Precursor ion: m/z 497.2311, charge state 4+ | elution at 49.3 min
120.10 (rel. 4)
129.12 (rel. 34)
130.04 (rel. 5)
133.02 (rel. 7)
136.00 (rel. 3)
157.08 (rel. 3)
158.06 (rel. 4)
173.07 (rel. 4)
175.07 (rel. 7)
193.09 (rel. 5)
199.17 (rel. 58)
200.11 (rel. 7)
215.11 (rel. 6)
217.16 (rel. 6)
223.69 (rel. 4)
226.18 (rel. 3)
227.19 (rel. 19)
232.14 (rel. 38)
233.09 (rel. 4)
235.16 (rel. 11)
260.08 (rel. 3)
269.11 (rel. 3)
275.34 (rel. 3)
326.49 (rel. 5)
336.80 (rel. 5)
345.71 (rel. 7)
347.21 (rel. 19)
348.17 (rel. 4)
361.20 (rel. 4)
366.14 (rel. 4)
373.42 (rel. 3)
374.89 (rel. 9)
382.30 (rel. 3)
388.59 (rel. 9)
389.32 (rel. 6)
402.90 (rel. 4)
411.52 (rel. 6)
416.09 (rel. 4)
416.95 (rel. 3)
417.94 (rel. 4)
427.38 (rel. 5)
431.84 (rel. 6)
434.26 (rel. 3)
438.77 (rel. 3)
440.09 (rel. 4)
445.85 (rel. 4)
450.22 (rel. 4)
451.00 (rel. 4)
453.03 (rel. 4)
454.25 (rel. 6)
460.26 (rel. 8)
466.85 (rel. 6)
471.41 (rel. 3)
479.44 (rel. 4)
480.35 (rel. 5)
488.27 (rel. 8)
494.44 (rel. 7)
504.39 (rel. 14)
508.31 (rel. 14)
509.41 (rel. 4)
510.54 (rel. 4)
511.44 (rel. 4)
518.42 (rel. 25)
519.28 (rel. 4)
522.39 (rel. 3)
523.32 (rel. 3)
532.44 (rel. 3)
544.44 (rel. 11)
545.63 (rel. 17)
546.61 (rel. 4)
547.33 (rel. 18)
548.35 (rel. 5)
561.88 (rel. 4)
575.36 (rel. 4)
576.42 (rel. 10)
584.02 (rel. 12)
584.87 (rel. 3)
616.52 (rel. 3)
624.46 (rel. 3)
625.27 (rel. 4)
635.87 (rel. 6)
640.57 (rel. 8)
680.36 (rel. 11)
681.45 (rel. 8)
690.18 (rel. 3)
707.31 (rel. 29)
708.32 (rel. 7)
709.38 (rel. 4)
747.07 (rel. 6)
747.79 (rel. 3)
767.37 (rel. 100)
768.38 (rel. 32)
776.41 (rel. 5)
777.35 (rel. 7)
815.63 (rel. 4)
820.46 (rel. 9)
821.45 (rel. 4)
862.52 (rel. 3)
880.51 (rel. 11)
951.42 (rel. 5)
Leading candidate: MKPHMIC[Carbamidomethyl]HMIC[Carbamidomethyl]SLDGR
Probability: 0.99
Alternative assignments: -
Formula: C81H136N26O22S5
Calculated monoisotopic mass: 1984.8926 Da
Mass error: +1.4 ppm
Cleavages seen: 10 of 15
Observed mass: 1984.895 Da
Residues whose order the peaks leave open: M1-K2, P3-M5, I6-H8
Fragment assignments: 175.07 is y1; 232.14 is y2; 347.21 is y3; 460.26 is y4; 547.33 is y5; 707.31 is y6; 820.46 is y7; 951.42 is y8; 576.42 is y14 3+; 260.08 is b2; 625.27 is b5; 518.42 is b8 2+; 584.02 is b9 2+; 880.51 is b7-H2O; 548.35 is y5 isotope; 708.32 is y6 isotope; 821.45 is y7 isotope

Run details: Organisms in this study: Rhizobium sp. Leaf68 and Sphingomonas sp. Leaf257. Digested with trypsin. Tandem mass spectra were obtained on Orbitrap Fusion by means of HCD fragmentation. Fragment tolerance: 0.5 m/z.